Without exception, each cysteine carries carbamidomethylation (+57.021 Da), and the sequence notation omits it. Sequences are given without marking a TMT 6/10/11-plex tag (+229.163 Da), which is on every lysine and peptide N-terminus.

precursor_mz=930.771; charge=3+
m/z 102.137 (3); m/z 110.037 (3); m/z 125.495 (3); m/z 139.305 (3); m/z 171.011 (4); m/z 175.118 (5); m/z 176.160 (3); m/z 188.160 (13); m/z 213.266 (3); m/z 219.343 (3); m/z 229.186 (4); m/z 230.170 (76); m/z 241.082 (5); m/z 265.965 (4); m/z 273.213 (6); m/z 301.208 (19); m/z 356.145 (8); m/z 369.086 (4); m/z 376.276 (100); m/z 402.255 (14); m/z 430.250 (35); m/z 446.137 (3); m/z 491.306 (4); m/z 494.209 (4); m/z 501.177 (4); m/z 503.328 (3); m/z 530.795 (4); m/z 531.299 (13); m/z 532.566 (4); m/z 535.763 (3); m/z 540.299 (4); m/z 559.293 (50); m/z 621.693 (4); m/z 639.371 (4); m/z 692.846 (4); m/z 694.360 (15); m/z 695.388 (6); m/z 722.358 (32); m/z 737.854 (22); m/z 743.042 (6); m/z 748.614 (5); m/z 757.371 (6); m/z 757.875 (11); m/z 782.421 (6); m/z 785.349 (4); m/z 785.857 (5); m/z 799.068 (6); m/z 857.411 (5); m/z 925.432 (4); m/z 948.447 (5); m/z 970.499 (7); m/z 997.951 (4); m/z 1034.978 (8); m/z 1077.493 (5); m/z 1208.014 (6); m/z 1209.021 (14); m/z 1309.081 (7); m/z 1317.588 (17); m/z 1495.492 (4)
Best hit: AEEYPEEAEEREESTSGFDK, secure, 99%
Modifications: only the fixed ones
Theoretical neutral mass: 2789.2921 Da
Intensity explained: 69%
Bond coverage: 13 of 19
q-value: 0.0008
Source protein: Thyroid hormone receptor-associated protein 3 (Thrap3, Q569Z6)
Protein positions: 789-808
Protein's organism: Mus musculus
Observed mass: 2789.291 Da
Stretches of unproven order: P5-E6, A8-E9, R11-E13, S14-T15, G17-F18
Fragment assignments:
m/z 102.137 (3) [?]; m/z 110.037 (3) [?]; m/z 125.495 (3) [?]; m/z 139.305 (3) [?]; m/z 171.011 (4) [?]; m/z 175.118 (5) [?]; m/z 176.160 (3) [?]; m/z 188.160 (13) [?]; m/z 213.266 (3) [?]; m/z 219.343 (3) [?]; m/z 229.186 (4) [?]; m/z 230.170 (76) [intact tag]; m/z 241.082 (5) [?]; m/z 265.965 (4) [?]; m/z 273.213 (6) [a1]; m/z 301.208 (19) [b1]; m/z 356.145 (8) [int PEE]; m/z 369.086 (4) [?]; m/z 376.276 (100) [y1]; m/z 402.255 (14) [a2]; m/z 430.250 (35) [b2]; m/z 446.137 (3) [?]; m/z 491.306 (4) [y2]; m/z 494.209 (4) [?]; m/z 501.177 (4) [?]; m/z 503.328 (3) [?]; m/z 530.795 (4) [?]; m/z 531.299 (13) [a3]; m/z 532.566 (4) [?]; m/z 535.763 (3) [?]; m/z 540.299 (4) [?]; m/z 559.293 (50) [b3]; m/z 621.693 (4) [?]; m/z 639.371 (4) [?]; m/z 692.846 (4) [y10 2+]; m/z 694.360 (15) [a4]; m/z 695.388 (6) [y4]; m/z 722.358 (32) [b4]; m/z 737.854 (22) [?]; m/z 743.042 (6) [?]; m/z 748.614 (5) [?]; m/z 757.371 (6) [y11 2+]; m/z 757.875 (11) [y11 2+ isotope]; m/z 782.421 (6) [y5]; m/z 785.349 (4) [?]; m/z 785.857 (5) [?]; m/z 799.068 (6) [?]; m/z 857.411 (5) [y13 2+]; m/z 925.432 (4) [?]; m/z 948.447 (5) [b6]; m/z 970.499 (7) [y7]; m/z 997.951 (4) [?]; m/z 1034.978 (8) [y16 2+]; m/z 1077.493 (5) [b7]; m/z 1208.014 (6) [b19 2+]; m/z 1209.021 (14) [?]; m/z 1309.081 (7) [?]; m/z 1317.588 (17) [?]; m/z 1495.492 (4) [?]

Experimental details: Biological source: Mus musculus. Conditions of this sample: strain: C57BL/6 background; material: tibialis anterior muscle; health: mixed: healthy and Duchenne muscular dystrophy models; multiplexed genotypes: wild type, mdx, mdx52 (3 mice each); fraction: IEF fraction 14. Proteins were subjected to digestion with trypsin. Tandem mass spectra were obtained on Q Exactive by means of HCD fragmentation.